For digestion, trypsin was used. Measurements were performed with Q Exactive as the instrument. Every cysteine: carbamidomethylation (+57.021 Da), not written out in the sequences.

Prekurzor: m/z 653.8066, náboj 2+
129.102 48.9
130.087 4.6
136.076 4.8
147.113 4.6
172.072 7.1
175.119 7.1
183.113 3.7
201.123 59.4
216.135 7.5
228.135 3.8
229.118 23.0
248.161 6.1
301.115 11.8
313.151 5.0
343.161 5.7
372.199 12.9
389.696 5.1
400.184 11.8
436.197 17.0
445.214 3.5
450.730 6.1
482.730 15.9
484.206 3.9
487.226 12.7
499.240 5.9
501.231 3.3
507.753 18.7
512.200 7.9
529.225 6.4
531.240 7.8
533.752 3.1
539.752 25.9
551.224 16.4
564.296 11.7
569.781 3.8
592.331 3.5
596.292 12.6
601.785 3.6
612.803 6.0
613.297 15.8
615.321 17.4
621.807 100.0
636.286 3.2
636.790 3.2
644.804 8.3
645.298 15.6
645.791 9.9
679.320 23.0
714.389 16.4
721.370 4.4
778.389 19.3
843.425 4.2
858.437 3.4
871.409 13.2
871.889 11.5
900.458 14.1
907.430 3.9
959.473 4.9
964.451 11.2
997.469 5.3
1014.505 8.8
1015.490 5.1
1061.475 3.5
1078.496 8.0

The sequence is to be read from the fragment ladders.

From precursor m/z 653.8066 and charge 2+, the neutral mass comes to 1305.599 Da.

The y-ion series, read from the C-terminus, with a start of 19.018 (water plus a proton):
y1 175.119: +156.101 = R
y3 436.197: +261.078 = possibly C(+57.02) + T, or M(+15.99) + N
y4 551.224: +115.027 = D
y5 679.320: +128.096 = K
y6 778.389: +99.069 = V
y7 907.430: +129.041 = E
y8 964.451: +57.021 = G
y9 1078.496: +114.045 = N
Difference between MH+ and the last y ion: 228.11 = possibly D + L/I, or E + V, or M + P

b ions, from the N-terminus, starting at a proton (1.007):
b2 229.118: +228.111 = possibly D + L/I, or E + V, or M + P
b3 343.161: +114.043 = N
b4 400.184: +57.023 = G
b5 529.225: +129.041 = E
b 871.409: +342.184 = possibly R + W
Beyond the last b ion, up to the whole peptide (MH+, less water): 417.19 = an open gap

These singly charged ions give only part of the sequence: <228.111>NGEVKD<261.078>R.

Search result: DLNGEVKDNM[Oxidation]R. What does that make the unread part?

- DL: calculated 228.111, observed 228.111
- NM[Oxidation]: calculated 261.078, observed 261.078
Total: 1305.598 Da calculated, 1305.599 Da from the precursor.

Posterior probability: 99%
Peak identities: 172.072 NG internal | 175.119 y1 | 201.123 a2 | 228.135 LN internal | 229.118 b2 | 301.115 NGE internal | 343.161 b3 | 372.199 y3-CH4SO | 389.696 y6++ | 400.184 b4 | 436.197 y3 | 445.214 y7-H2O++ | 450.730 y8-CH4SO++ | 482.730 y8++ | 487.226 y4-CH4SO | 501.231 a5 | 507.753 y9-CH4SO++ | 512.200 b5-NH3 | 529.225 b5 | 531.240 y9-NH3++ | 539.752 y9++ | 551.224 y4 | 564.296 y10-CH4SO++ | 596.292 y10++ | 615.321 y5-CH4SO | 621.807 p-CH4SO++ | 644.804 p-H2O++ | 645.298 p-NH3++ | 679.320 y5 | 714.389 y6-CH4SO | 778.389 y6 | 843.425 a8 | 871.409 b8 | 900.458 y8-CH4SO | 907.430 y7 | 964.451 y8 | 1061.475 y9-NH3 | 1078.496 y9